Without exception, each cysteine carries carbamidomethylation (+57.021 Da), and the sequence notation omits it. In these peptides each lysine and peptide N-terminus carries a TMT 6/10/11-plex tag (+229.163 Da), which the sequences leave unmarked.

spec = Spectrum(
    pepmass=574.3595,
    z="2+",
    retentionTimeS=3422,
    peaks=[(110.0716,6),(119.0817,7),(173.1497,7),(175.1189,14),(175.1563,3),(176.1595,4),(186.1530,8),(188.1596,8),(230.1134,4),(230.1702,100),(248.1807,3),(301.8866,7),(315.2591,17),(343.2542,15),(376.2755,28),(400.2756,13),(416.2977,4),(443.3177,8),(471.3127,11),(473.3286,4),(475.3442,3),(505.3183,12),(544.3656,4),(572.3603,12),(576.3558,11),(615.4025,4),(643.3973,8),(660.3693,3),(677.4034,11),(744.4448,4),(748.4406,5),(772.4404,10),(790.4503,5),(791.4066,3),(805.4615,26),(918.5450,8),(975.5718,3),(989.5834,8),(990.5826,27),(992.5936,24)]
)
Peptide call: LGATAEK
Confidence: 99%
Mods: only the fixed ones; Molecular formula: C45[13C]8H92N10[15N]2O15; Matched intensity: 66%; Cleavages seen: 6 of 6
Matched peaks:
| m/z | ion |
|---|---|
| 376.28 | y(1) |
| 505.32 | y(2) |
| 576.36 | y(3) |
| 677.40 | y(4) |
| 748.44 | y(5) |
| 805.46 | y(6) |
| 343.25 | b(1) |
| 400.28 | b(2) |
| 471.31 | b(3) |
| 572.36 | b(4) |
| 643.40 | b(5) |
| 772.44 | b(6) |
| 315.26 | a(1) |
| 443.32 | a(3) |
| 544.37 | a(4) |
| 615.40 | a(5) |
| 744.44 | a(6) |
| 230.11 | internal GAT |
| 230.17 | cleaved tag |

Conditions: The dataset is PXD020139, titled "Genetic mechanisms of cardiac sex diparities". Biological source: Mus musculus. Hearts lysed with or without subcellular fractionation, reduced (TCEP), alkylated (CAM), methanol/chloroform precipitated, trypsin digested, TMT 10-plex labelled (adult) or label-free (e9.5), StageTip or high-pH reversed-phase fractionated into 10 fractions, LC-MS/MS on Q Exactive HF. Sample conditions: material: heart; mixed conditions: sexes and strains or genotypes in one TMT set; fraction: 3. Digestion enzyme: trypsin. Instrument: Q Exactive HF, HCD.